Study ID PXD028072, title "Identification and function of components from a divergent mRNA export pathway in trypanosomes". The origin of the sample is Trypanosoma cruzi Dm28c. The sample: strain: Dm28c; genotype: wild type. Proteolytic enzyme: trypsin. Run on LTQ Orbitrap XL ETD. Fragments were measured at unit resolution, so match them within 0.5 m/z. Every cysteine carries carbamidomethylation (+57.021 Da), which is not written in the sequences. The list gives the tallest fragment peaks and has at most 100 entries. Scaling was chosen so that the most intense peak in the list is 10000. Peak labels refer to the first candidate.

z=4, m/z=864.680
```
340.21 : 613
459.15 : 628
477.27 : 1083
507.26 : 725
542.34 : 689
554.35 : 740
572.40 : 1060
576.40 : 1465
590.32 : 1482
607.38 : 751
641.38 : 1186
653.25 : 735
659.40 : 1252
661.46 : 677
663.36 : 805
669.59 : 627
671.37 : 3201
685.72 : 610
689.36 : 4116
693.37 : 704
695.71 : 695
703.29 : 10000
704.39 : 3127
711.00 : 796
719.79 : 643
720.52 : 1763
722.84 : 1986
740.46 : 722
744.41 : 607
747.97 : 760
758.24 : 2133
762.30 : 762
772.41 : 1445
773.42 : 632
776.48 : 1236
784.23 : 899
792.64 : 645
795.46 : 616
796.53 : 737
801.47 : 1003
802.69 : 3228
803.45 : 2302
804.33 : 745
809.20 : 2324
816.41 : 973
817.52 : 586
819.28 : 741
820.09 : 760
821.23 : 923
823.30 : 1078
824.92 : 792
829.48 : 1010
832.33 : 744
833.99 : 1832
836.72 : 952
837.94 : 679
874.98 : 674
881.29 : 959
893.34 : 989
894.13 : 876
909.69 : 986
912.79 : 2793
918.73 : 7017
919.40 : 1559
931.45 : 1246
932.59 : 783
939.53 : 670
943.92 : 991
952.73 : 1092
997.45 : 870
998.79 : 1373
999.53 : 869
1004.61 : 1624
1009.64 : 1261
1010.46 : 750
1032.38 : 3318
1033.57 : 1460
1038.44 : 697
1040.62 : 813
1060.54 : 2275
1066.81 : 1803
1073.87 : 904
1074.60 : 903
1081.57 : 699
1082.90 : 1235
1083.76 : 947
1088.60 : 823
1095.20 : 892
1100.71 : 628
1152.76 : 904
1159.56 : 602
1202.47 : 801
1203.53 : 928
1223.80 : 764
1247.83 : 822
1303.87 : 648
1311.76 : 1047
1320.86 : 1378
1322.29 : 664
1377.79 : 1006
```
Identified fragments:
703.29 → y6
816.41 → y7 +I
931.45 → y8 +D
1032.38 → y9 +T
1081.57 → b11
952.73 → b20^2
1320.86 → b26^2
340.21 → b3-NH3
893.34 → b9-H2O
1311.76 → b26-H2O^2
1009.64 → y18^2 or b21^2
1073.87 → y19^2 or b22^2
1152.76 → y21^2 or b12
704.39 → y6+i
817.52 → y7+i
932.59 → y8+i
1033.57 → y9+i
Putative peptide: QMPAPDVATVAAASKPTPAVNENYTDIPVSNMR
Probability correct: 98%
Chemical formula: C148H239N41O50S2
Backbone bonds with an ion: 6 of 32
Protein: dihydrolipoyllysine-residue acetyltransferase (TCDM_04768, V5BFP9)
Residues: 214-246